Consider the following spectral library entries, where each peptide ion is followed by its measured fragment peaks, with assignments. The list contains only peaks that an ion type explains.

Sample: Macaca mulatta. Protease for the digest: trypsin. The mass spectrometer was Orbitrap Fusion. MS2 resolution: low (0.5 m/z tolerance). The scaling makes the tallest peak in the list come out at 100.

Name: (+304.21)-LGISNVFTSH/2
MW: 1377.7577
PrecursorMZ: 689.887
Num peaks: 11
491.18 28 y4
588.39 39 b3
680.91 100 precursor-18^2
789.51 53 b5
888.50 69 b6
1035.55 91 b7
1136.61 58 b8
1137.56 19 b8 13C
1205.65 36 b9-18
1223.67 62 b9
1224.49 19 b9 13C
Probability: 99%

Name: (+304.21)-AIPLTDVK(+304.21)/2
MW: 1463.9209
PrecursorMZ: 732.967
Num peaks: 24
348.25 2 a1
376.20 20 b1
451.27 13 y1
461.35 8 a2
489.33 56 b2
545.31 2 y7^2
550.37 33 y2
551.38 3 y2 13C
665.42 5 y3
699.48 6 b4
723.92 5 precursor-18^2
766.48 8 y4
800.45 5 b5
801.54 3 b5 13C
879.46 2 y5
915.56 25 b6
916.52 7 b6 13C
958.66 2 y6-18
976.62 100 y6
977.64 20 y6 13C
1014.53 6 b7
1015.61 3 b7 13C
1089.70 14 y7
1090.61 4 y7 13C
Probability: 99%

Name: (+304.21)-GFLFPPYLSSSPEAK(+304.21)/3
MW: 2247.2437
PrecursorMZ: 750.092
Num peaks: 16
374.71 18 y4^2
451.22 58 y1
452.24 18 y1 13C
522.34 35 y2
620.29 56 b8^2
651.39 16 y3
663.88 19 b9^2
698.39 19 b10-18^2
740.65 36 y11^2
769.39 72 b4
818.43 15 y5-17
835.44 17 y5
899.37 18 b14^2
922.43 14 y6
945.54 100 b6-18
1500.76 15 b11
Probability: 99%